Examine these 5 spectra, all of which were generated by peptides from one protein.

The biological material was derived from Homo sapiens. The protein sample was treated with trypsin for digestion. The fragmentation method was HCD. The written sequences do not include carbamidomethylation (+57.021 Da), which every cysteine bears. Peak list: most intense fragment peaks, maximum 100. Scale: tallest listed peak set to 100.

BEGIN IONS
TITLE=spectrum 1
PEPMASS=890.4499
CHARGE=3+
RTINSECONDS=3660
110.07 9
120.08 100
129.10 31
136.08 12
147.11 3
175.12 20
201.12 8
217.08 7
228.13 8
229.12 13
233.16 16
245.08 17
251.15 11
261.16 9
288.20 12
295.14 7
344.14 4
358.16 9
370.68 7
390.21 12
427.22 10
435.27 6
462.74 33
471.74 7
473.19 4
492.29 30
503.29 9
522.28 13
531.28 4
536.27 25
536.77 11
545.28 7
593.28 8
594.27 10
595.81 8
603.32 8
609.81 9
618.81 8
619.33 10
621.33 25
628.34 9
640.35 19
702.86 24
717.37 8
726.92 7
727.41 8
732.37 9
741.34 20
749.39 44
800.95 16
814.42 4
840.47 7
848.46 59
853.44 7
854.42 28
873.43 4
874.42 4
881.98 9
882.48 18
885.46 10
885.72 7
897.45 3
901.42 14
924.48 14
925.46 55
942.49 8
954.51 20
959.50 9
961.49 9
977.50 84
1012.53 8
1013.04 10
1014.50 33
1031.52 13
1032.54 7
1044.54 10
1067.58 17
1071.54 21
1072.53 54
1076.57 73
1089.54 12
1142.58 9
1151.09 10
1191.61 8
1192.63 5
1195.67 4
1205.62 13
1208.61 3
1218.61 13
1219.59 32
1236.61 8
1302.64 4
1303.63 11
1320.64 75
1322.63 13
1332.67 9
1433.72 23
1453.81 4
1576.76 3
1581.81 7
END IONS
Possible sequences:
1. QPFTHFLAFFLN[Deamidated]EVEVQEGFLR (0.99)
Explained peaks:
* 175.12 = y1
* 288.20 = y2
* 435.27 = y3
* 492.29 = y4
* 621.33 = y5
* 749.39 = y6
* 848.46 = y7
* 977.50 = y8
* 1076.57 = y9
* 1205.62 = y10
* 1320.64 = y11
* 1433.72 = y12
* 717.37 = y12++
* 942.49 = b8
* 471.74 = b8++
* 1089.54 = b9
* 545.28 = b9++
* 1236.61 = b10
* 618.81 = b10++
* 732.37 = y6-NH3
* 959.50 = y8-H2O
* 1302.64 = y11-H2O
* 593.28 = b5-H2O
* 594.27 = b5-NH3
* 741.34 = b6-NH3
* 370.68 = b6-H2O++
* 853.44 = b7-H2O
* 854.42 = b7-NH3
* 427.22 = b7-H2O++
* 924.48 = b8-H2O
* 925.46 = b8-NH3
* 462.74 = b8-H2O++
* 1071.54 = b9-H2O
* 1072.53 = b9-NH3
* 536.27 = b9-H2O++
* 536.77 = b9-NH3++
* 1218.61 = b10-H2O
* 1219.59 = b10-NH3
* 609.81 = b10-H2O++
* 1332.67 = b11-NH3
* 1208.61 = a10
* 201.12 = internal LN[Deamidated]-CO
* 217.08 = internal N[Deamidated]E-CO
* 228.13 = internal VQ
* 229.12 = internal LN[Deamidated]
* 233.16 = internal FL-CO
* 245.08 = internal N[Deamidated]E
* 261.16 = internal FL
* 295.14 = internal FF
* 344.14 = internal N[Deamidated]EV
* 358.16 = internal LN[Deamidated]E
* 473.19 = internal N[Deamidated]EVE
* 110.07 = imm H
* 120.08 = imm F

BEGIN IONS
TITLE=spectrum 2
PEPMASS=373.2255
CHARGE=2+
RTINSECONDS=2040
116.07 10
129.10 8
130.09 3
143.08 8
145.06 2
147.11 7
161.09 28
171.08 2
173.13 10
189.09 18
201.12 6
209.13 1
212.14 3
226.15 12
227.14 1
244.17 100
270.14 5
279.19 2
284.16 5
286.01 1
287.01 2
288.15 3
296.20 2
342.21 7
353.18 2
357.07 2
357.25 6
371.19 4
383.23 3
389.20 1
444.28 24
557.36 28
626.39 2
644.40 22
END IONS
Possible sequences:
1. TSISIPK (0.99)
Explained peaks:
* 147.11 = y1
* 244.17 = y2
* 357.25 = y3
* 444.28 = y4
* 557.36 = y5
* 279.19 = y5++
* 644.40 = y6
* 189.09 = b2
* 389.20 = b4
* 129.10 = y1-H2O
* 130.09 = y1-NH3
* 226.15 = y2-H2O
* 227.14 = y2-NH3
* 626.39 = y6-H2O
* 171.08 = b2-H2O
* 284.16 = b3-H2O
* 371.19 = b4-H2O
* 161.09 = a2
* 173.13 = internal SI-CO
* 201.12 = internal SI
* 270.14 = internal SIS-H2O
* 288.15 = internal SIS

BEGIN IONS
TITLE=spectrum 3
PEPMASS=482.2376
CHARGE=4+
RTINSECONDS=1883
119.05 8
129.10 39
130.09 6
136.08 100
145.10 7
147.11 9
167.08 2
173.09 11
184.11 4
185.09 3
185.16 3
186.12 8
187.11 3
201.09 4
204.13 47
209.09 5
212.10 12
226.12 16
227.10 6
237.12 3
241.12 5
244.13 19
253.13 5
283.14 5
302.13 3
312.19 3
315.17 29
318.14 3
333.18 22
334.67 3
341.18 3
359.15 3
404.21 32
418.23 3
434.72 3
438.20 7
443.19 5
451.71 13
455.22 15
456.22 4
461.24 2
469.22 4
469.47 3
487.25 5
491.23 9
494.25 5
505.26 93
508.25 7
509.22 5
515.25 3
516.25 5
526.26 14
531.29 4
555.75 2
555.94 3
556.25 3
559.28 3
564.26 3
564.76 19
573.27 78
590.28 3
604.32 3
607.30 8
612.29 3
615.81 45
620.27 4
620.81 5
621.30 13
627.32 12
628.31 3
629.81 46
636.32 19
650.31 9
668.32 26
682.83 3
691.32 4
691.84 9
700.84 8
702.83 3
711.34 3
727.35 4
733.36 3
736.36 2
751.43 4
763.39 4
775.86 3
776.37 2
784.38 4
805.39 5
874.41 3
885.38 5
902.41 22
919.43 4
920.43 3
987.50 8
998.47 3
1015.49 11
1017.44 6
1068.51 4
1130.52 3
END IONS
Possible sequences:
1. KDPNAEGRYNLYTAEGK (0.99)
Explained peaks:
* 147.11 = y1
* 204.13 = y2
* 333.18 = y3
* 404.21 = y4
* 505.26 = y5
* 253.13 = y5++
* 668.32 = y6
* 334.67 = y6++
* 636.32 = y11++
* 700.84 = y12++
* 736.36 = y13++
* 244.13 = b2
* 341.18 = b3
* 455.22 = b4
* 526.26 = b5
* 434.72 = b8++
* 516.25 = b9++
* 573.27 = b10++
* 629.81 = b11++
* 711.34 = b12++
* 508.25 = b13+++
* 129.10 = y1-H2O
* 130.09 = y1-NH3
* 186.12 = y2-H2O
* 187.11 = y2-NH3
* 315.17 = y3-H2O
* 487.25 = y5-H2O
* 650.31 = y6-H2O
* 763.39 = y7-H2O
* 627.32 = y11-H2O++
* 691.84 = y12-H2O++
* 727.35 = y13-H2O++
* 784.38 = y14-H2O++
* 226.12 = b2-H2O
* 227.10 = b2-NH3
* 438.20 = b4-NH3
* 564.26 = b10-H2O++
* 564.76 = b10-NH3++
* 620.81 = b11-H2O++
* 621.30 = b11-NH3++
* 702.83 = b12-NH3++
* 145.10 = internal TA-CO
* 173.09 = internal TA
* 184.11 = internal PN-CO
* 201.09 = internal AE
* 212.10 = internal PN
* 283.14 = internal PNA
* 302.13 = internal TAE
* 359.15 = internal TAEG
* 491.23 = internal GRYN
* 136.08 = imm Y

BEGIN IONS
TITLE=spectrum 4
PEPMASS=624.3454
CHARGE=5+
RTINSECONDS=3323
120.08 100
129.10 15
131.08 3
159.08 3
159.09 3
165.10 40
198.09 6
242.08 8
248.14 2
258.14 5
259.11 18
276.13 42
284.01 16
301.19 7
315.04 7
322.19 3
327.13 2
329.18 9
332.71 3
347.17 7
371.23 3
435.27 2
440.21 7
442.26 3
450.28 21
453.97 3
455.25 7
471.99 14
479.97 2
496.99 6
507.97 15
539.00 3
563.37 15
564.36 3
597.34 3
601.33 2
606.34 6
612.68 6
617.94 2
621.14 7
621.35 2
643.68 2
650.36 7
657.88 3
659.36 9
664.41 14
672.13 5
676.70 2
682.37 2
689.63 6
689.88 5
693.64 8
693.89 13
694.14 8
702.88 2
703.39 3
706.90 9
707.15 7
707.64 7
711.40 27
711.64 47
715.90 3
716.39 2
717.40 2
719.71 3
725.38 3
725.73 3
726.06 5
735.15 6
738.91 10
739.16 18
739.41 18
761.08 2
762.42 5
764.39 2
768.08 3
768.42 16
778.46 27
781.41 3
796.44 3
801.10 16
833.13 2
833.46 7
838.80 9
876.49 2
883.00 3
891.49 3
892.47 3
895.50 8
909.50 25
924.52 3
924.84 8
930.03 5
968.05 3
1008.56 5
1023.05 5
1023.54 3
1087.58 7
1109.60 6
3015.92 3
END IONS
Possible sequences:
1. FQASGLIVKEWNSVKLHATVMNTLFRK (0.99)
Explained peaks:
* 450.28 = y3
* 563.37 = y4
* 664.41 = y5
* 332.71 = y5++
* 778.46 = y6
* 909.50 = y7
* 455.25 = y7++
* 1008.56 = y8
* 1109.60 = y9
* 659.36 = y11++
* 715.90 = y12++
* 930.03 = y16++
* 1023.05 = y17++
* 682.37 = y17+++
* 1087.58 = y18++
* 725.38 = y18+++
* 768.08 = y19+++
* 801.10 = y20+++
* 838.80 = y21+++
* 876.49 = y22+++
* 895.50 = y23+++
* 924.52 = y24+++
* 276.13 = b2
* 347.17 = b3
* 717.40 = b7
* 129.10 = y1-H2O
* 891.49 = y7-H2O
* 892.47 = y7-NH3
* 650.36 = y11-H2O++
* 706.90 = y12-H2O++
* 259.11 = b2-NH3
* 621.35 = b11-H2O++
* 248.14 = a2
* 131.08 = internal AS-CO
* 159.08 = internal AS
* 258.14 = internal KE
* 322.19 = internal LHA
* 329.18 = internal NTL
* 371.23 = internal SGLI
* 120.08 = imm F
* 159.09 = imm W
* 924.84 = y24+++ iso1

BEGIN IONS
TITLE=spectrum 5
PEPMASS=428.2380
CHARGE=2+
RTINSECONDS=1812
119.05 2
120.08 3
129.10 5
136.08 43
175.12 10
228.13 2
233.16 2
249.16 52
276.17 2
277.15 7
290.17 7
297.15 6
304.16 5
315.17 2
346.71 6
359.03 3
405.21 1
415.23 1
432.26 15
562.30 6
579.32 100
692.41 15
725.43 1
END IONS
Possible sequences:
1. YIFKER (0.99)
Explained peaks:
* 175.12 = y1
* 304.16 = y2
* 432.26 = y3
* 579.32 = y4
* 290.17 = y4++
* 692.41 = y5
* 346.71 = y5++
* 277.15 = b2
* 415.23 = y3-NH3
* 562.30 = y4-NH3
* 249.16 = a2
* 276.17 = internal FK
* 405.21 = internal FKE
* 120.08 = imm F
* 136.08 = imm Y

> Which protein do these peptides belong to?
Activating signal cointegrator 1 complex subunit 1 (ASCC1, Q8N9N2).

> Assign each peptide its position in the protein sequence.
TSISIPK (118-124), QPFTHFLAFFLNEVEVQEGFLR (159-180), FQASGLIVKEWNSVKLHATVMNTLFRK (289-315), KDPNAEGRYNLYTAEGK (315-331), YIFKER (332-337).

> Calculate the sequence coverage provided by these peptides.
They account for 78 of the protein's 400 residues (20%).